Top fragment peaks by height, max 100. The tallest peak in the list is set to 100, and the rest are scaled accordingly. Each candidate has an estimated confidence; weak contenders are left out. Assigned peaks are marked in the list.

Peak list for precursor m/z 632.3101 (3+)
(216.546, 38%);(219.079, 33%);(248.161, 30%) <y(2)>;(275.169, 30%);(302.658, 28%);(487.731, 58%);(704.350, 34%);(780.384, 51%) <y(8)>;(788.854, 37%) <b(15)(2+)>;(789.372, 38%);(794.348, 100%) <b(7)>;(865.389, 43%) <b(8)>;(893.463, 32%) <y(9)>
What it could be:
* GRHEAQDAHLAFDGAATK | 90%
Modified residues: none
Elemental formula: C80H123N27O27
Calculated monoisotopic mass: 1893.9082 Da
Matched intensity: 53%
Bonds covered: 6 of 17

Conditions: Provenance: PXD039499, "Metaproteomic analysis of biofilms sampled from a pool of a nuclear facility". Experimental condition: organism: biofilm bacterial community (Sphingomonas, Caulobacter, Acidovorax); material: biofilm scraped from pool wall; setting: storage pool for radioactive materials in a nuclear facility. Peptides were generated by digestion with trypsin. The instrument used was Q Exactive HF.